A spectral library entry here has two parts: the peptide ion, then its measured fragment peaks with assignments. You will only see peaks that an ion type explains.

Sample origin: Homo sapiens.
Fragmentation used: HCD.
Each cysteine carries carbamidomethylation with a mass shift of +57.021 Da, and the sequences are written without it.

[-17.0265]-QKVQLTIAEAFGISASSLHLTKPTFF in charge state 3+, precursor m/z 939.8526
(511.257,999) <y4>
(580.347,582) <b5>
(1012.533,564) <y19 2+>
(120.082,486) <imm(F)>
(339.204,449) <b3>
(990.544,431) <y8>
(639.351,429) <y5>
(1435.766,424) <y13>
(240.135,424) <b2>
(1119.598,411) <y21 2+>
(467.264,395) <b4>
(1069.576,379) <y20 2+ isotope>
(740.401,353) <y6>
(663.385,347) <b6-H2O>
(794.481,311) <b7>
(313.156,308) <y2>
(776.470,306) <b7-H2O>
(1270.686,301) <b12 isotope>
(934.180,298) <precursor-NH3 3+>
(321.193,292) <b3-H2O>
(853.486,288) <y7>
(681.397,269) <b6>
(1069.074,263) <y20 2+>
(803.438,258) <y15 2+>
(977.520,252) <y18 2+ isotope>
(1269.692,250) <b12>
(1065.597,229) <b10>
(718.389,218) <y13 2+>
(912.494,216) <y17 2+>
(1277.694,215) <y11>
(1605.872,203) <y15>
(1176.150,199) <y22 2+>
(228.135,199) <int VQ>
(552.357,196) <a5>
(876.971,191) <y16 2+>
(983.530,187) <b19 2+ isotope>
(495.777,183) <y8 2+>
(977.013,181) <y18 2+>
(1348.735,167) <y12>
(994.558,167) <b9>
(110.072,165) <imm(H)>
(450.238,164) <b4-NH3>
(272.125,150) <int AEA>
(251.151,142) <int LH>
(933.853,139) <precursor-H2O 3+>
(1154.146,131) <b22 2+>
(346.178,129) <int PTF>
(1190.653,123) <y10>
(199.108,120) <int PT>
(865.520,120) <b8>
(201.088,120) <int AE>
(983.025,115) <b19 2+>
(563.326,113) <b5-NH3>
Match probability: 99%

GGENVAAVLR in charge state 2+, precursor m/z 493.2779
(529.348,999) <y5>
(458.311,294) <y4>
(742.459,188) <y7>
(457.206,185) <b5>
(440.179,173) <b5-NH3>
(628.416,128) <y6>
(244.093,123) <b3>
(288.204,99) <y2>
(387.273,93) <y3>
(358.138,91) <b4>
(429.211,81) <a5>
(175.120,62) <y1>
(484.768,60) <precursor-NH3 2+>
(341.111,52) <b4-NH3>
(115.051,45) <b2>
(214.120,41) <int NV>
(484.276,38) <precursor-H2O 2+>
(511.219,32) <b6-NH3>
(186.125,32) <int NV-CO>
(439.196,25) <b5-H2O>
(187.072,24) <int GE>
(216.099,21) <a3>
(528.245,20) <b6>
(436.255,12) <y8 2+>
(582.253,12) <b7-NH3>
(301.116,11) <int GEN>
(599.277,11) <b7>
(226.083,11) <b3-H2O>
Match probability: 99%

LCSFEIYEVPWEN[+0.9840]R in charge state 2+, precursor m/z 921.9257
(1093.495,999) <y8>
(702.321,932) <y5>
(1206.579,543) <y9>
(801.391,422) <y6>
(1569.727,367) <y12>
(930.432,347) <y7>
(120.081,302) <imm(F)>
(175.119,286) <y1>
(1335.625,267) <y10>
(136.076,254) <imm(Y)>
(274.122,241) <b2>
(1482.686,152) <y11>
(290.146,128) <y2>
(637.263,128) <b5>
(364.150,125) <int SFE>
(524.181,122) <int CSFE>
(685.293,117) <y5-NH3>
(361.154,108) <b3>
(235.108,105) <int SF>
(477.237,98) <int SFEI>
(343.144,96) <b3-H2O>
(246.128,83) <a2>
(277.118,79) <int FE>
(133.043,78) <imm(C(cam))>
(207.113,76) <int SF-CO>
(197.129,68) <int VP>
(609.271,63) <a5>
Match probability: 99%

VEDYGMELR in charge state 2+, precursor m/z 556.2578
(883.397,999) <y7>
(201.123,966) <a2>
(229.118,541) <b2>
(768.370,541) <y6>
(605.307,523) <y5>
(86.097,429) <imm(L/I)>
(136.076,413) <imm(Y)>
(1012.440,313) <y8>
(344.146,279) <b3>
(288.204,213) <y2>
(102.055,198) <imm(E)>
(175.119,168) <y1>
(417.245,96) <y3>
(227.067,92) <int ED-H2O>
(251.102,87) <int DY-CO>
(994.425,80) <y8-H2O>
(245.076,78) <int ED>
(336.120,77) <int DYG>
(84.045,70) <imm(E-H2O)>
(271.176,44) <y2-NH3>
(318.110,27) <int GME>
(547.248,21) <precursor-H2O 2+>
(865.386,20) <y7-H2O>
(189.070,19) <int GM>
(279.098,18) <int DY>
(104.054,17) <imm(M)>
(217.082,16) <int ED-CO>
(399.234,15) <y3-H2O>
Match probability: 99%

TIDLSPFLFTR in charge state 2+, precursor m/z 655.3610
(187.144,999) <a2>
(1095.585,586) <y9>
(780.439,473) <y6>
(867.472,318) <y7>
(330.166,261) <b3>
(215.139,210) <b2>
(980.559,149) <y8>
(201.123,78) <int LS>
(229.118,73) <int ID>
(120.081,57) <imm(F)>
(390.722,51) <y6 2+>
(316.150,44) <int DLS>
(175.119,23) <y1>
(245.128,19) <int PF>
(312.156,18) <b3-H2O>
(683.385,18) <y5>
(276.166,16) <y2>
(423.238,14) <y3>
Match probability: 99%

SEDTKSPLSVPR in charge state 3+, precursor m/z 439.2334
(458.272,999) <y4>
(189.087,758) <a2>
(668.408,708) <y6>
(755.439,473) <y7>
(217.082,393) <b2>
(272.171,356) <y2>
(255.145,237) <y2-NH3>
(571.355,182) <y5>
(432.209,124) <int DTKS>
(230.149,118) <int TK>
(648.281,114) <b6>
(175.119,109) <y1>
(550.309,98) <y10 2+>
(371.239,86) <y3>
(737.431,80) <y7-H2O>
(334.708,77) <y6 2+>
(364.165,72) <b7-H2O 2+>
(442.273,67) <y8 2+>
(102.055,66) <imm(E)>
(327.164,66) <int DTK-H2O>
(492.794,63) <y9 2+>
(630.269,58) <b6-H2O>
(883.531,57) <y8>
(212.138,54) <int TK-H2O>
(332.108,51) <b3>
(543.242,50) <b5-H2O>
(650.397,49) <y6-H2O>
(373.170,46) <b7 2+>
(317.180,42) <int TKS>
(433.156,40) <b4>
(199.071,36) <b2-H2O>
(561.249,36) <b5>
(345.177,31) <int DTK>
(541.298,30) <y10-H2O 2+>
(185.092,29) <int SP>
(299.171,26) <int TKS-H2O>
(136.589,25) <y2 2+>
(378.224,23) <y7 2+>
(216.134,23) <int KS>
(112.087,22) <imm(R-NH3)>
Match probability: 99%